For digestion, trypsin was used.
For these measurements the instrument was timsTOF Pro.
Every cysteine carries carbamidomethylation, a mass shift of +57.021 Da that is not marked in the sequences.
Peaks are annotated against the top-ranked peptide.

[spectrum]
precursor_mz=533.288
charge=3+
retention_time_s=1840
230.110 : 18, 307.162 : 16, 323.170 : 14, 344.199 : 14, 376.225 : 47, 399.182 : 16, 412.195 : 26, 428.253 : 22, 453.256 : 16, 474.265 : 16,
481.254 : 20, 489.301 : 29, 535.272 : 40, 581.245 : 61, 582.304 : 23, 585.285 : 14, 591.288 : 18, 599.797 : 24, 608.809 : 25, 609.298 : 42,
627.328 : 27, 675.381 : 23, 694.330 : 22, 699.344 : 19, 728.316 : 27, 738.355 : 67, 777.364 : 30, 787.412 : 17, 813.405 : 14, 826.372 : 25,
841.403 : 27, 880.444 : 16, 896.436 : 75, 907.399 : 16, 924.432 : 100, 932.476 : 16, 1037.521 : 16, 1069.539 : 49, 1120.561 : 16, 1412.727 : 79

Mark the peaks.
  489.30 y4
  675.38 y5 +W
  932.48 y7 +EQ
  1069.54 y8 +H
  535.27 y8 2+
  608.81 y9 2+ +F
  1412.73 y11 +PV
  599.80 y9-H2O 2+
  481.25 int. PVFH
  581.25 int. HEQW
  738.36 int. PVFHEQ

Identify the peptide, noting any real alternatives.
GKPVFHEQWITQK, 0.99